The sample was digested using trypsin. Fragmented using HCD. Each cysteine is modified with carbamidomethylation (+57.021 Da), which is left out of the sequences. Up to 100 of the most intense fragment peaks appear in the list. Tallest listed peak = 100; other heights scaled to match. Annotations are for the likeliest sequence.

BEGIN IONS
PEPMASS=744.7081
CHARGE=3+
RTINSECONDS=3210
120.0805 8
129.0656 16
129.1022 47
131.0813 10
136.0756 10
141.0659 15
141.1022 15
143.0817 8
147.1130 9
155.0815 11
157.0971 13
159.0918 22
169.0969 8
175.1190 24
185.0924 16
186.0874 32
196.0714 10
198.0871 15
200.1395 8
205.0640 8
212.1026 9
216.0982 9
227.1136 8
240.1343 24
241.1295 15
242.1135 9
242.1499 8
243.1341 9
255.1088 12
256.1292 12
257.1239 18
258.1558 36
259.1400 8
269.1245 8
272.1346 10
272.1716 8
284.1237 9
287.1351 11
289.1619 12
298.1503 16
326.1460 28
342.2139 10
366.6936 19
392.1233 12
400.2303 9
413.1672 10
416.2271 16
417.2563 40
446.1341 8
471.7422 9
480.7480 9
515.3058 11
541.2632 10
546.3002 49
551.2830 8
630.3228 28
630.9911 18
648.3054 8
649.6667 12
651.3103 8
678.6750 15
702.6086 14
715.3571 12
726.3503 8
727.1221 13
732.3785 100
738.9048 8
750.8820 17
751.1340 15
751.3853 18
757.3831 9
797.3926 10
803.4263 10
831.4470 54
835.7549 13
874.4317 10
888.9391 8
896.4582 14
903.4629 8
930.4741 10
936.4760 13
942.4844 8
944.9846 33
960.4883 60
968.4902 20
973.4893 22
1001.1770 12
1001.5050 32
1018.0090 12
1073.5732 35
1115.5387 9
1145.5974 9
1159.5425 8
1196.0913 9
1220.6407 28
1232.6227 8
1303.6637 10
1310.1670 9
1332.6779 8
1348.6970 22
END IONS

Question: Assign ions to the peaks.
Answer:
m/z 175.1190: y1 +R
m/z 289.1619: y2 +N
m/z 417.2563: y3 +K
m/z 546.3002: y4 +E
m/z 732.3785: y5 +W
m/z 366.6936: y5^2
m/z 831.4470: y6 +V
m/z 416.2271: y6^2
m/z 960.4883: y7 +E
m/z 480.7480: y7^2
m/z 1073.5732: y8 +L
m/z 1220.6407: y9 +F
m/z 1348.6970: y10 +Q
m/z 738.9048: y11^2 +K
m/z 803.4263: y12^2 +E
m/z 896.4582: y14^2 +GE
m/z 944.9846: y15^2 +P
m/z 973.4893: y16^2 +G
m/z 129.0656: b2 +AG
m/z 186.0874: b3 +G
m/z 287.1351: b4 +T
m/z 1159.5425: b12
m/z 272.1346: y2-NH3
m/z 400.2303: y3-NH3
m/z 715.3571: y5-NH3
m/z 942.4844: y7-H2O
m/z 471.7422: y7-H2O^2
m/z 936.4760: y15-NH3^2
m/z 269.1245: b4-H2O
m/z 326.1460: b5-H2O
m/z 259.1400: a4
m/z 155.0815: int(GP)
m/z 198.0871: int(GGT-H2O)
m/z 212.1026: int(GPG)
m/z 216.0982: int(GGT)
m/z 243.1341: int(LE)
m/z 256.1292: int(TGP)
m/z 284.1237: int(PGE)
m/z 413.1672: int(PGEE)
m/z 541.2632: int(PGEEK)
m/z 120.0805: F immonium
m/z 159.0918: W immonium

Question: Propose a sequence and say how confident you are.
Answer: AGGTGPGEEKQFLEVWEKNR
Est. probability: 0.99

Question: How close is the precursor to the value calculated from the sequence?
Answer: A theoretical m/z of 744.7063 puts the error at +2.4 ppm.

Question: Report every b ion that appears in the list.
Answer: b2, b3, b4 and b12.